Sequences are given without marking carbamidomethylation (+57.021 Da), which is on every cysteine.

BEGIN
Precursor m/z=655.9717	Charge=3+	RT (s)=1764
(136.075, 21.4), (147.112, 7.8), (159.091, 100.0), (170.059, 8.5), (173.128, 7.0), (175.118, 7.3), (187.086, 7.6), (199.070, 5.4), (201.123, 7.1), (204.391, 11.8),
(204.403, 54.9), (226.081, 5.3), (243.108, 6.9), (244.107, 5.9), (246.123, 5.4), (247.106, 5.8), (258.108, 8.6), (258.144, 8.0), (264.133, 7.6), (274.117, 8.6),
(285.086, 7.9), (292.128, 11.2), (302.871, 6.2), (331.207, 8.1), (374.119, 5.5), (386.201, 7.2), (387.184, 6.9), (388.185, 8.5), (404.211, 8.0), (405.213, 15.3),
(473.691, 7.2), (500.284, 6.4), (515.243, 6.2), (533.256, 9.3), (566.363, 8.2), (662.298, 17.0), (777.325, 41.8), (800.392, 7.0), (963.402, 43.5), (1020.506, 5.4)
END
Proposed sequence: QYLLNQGWWDEEQEK
Est. probability: 0.99
PTMs: none | Formula: C89H124N22O29 | Monoisotopic mass: 1964.8905 Da | Intensity explained: 70% | Bonds covered: 8 of 14 | Protein match: 2-oxoisovalerate dehydrogenase subunit alpha, mitochondrial (Bckdha, P50136) | Species: Mus musculus | Measured neutral mass: 1964.893 Da
Annotation: 159.09 -> Imm-W | 963.40 -> y7 | 777.33 -> y6 | 136.08 -> Imm-Y | 662.30 -> y5 | 405.21 -> b3 | 292.13 -> b2 | 533.26 -> y4 | 258.11 -> EQ internal | 274.12 -> b2-18 | 388.19 -> b3-17 | 258.14 -> y2-18 | 404.21 -> y3 | 147.11 -> y1 | 264.13 -> a2 | 473.69 -> y7-17^2 | 386.20 -> y3-18 | 800.39 -> b7-17 | 243.11 -> NQ internal | 387.18 -> y3-17 | 500.28 -> b4-18 | 515.24 -> y4-18 | 244.11 -> GW internal | 374.12 -> DEE internal

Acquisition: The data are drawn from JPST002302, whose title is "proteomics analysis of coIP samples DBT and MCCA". Taxonomy: Mus musculus. Sample conditions: treatment: anti-DBT antibody pull-down. Digestion enzyme: trypsin. Note that the data were acquired on Q Exactive with HCD fragmentation.